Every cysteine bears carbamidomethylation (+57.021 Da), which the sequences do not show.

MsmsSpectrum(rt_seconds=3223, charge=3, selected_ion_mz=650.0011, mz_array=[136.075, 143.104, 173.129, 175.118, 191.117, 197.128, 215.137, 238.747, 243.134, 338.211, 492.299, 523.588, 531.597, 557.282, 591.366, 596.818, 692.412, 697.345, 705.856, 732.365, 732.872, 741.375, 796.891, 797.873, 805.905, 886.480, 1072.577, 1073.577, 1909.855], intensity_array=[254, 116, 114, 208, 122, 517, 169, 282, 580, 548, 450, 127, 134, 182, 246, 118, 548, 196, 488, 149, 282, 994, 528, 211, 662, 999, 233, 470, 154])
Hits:
  (pyro)-QLLEASNHWGHTVFVAR, probability 99%
Molecular formula: C89H130N26O24
Mass error: +3.3 ppm
Matched intensity: 77%
Backbone bonds with an ion: 9 of 16
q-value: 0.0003
Neutral mass: 1946.981 Da
Marked peaks:
175.118 → y1
492.299 → y4
591.366 → y5
692.412 → y6
886.480 → y8
1072.577 → y9
705.856 → y12^2
741.375 → y13^2
805.905 → y14^2
338.211 → b3
596.818 → y10-NH3^2
697.345 → y12-NH3^2
732.365 → y13-H2O^2
732.872 → y13-NH3^2
796.891 → y14-H2O^2
197.128 → a2
243.134 → int LE

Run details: Sample source (organism): Rattus norvegicus. Experimental condition: treatment: vehicle (DMSO); dose: 0 µM (1% DMSO); time: 24 h. Protease used: trypsin. The mass spectrometer was Q Exactive.